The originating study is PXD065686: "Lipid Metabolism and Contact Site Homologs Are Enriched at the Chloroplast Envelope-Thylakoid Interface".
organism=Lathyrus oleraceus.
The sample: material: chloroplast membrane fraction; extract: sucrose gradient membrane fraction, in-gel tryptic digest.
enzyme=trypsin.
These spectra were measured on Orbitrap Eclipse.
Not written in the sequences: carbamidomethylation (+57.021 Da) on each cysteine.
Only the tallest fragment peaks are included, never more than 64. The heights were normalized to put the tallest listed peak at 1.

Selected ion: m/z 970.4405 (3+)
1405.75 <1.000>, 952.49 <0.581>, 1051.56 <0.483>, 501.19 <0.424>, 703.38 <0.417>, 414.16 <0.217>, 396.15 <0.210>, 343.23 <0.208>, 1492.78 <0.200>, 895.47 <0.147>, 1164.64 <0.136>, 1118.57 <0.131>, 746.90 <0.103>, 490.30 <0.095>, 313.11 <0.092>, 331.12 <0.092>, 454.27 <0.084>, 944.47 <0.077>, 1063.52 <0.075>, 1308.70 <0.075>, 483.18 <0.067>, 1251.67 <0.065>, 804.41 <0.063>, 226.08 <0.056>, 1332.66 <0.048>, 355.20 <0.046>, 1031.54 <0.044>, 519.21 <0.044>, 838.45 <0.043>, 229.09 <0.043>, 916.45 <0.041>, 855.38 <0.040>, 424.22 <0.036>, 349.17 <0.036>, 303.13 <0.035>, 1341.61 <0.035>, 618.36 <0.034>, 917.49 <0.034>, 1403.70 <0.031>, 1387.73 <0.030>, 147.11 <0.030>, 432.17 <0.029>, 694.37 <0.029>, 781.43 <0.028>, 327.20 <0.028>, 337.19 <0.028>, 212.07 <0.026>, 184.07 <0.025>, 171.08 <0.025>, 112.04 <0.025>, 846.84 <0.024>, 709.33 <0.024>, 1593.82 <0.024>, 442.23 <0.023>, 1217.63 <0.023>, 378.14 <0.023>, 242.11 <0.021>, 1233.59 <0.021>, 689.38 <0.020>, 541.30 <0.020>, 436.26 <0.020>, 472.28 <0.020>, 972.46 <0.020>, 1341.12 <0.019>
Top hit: NNSENSSYSHADSLADVSNIDNLLSDK
Confidence: fairly high
Chemical formula: C118H185N35O51 | Monoisotopic mass: 2908.2959 Da | Precursor mass error: +1.3 ppm | Protein: Acetyl-coenzyme A carboxylase carboxyl transferase subunit beta, chloroplastic (accD, P18823) | Position in protein: 21-47
Ions assigned: 147.11 is y1+, 212.07 is b2-NH3+, 229.09 is b2+, 349.17 is y3+, 689.38 is y6+, 804.41 is y7+, 846.84 is b16++, 917.49 is y8+, 1031.54 is y9+, 1118.57 is y10+, 1217.63 is y11+, 1332.66 is y12+, 1341.12 is y25++, 1403.70 is y13+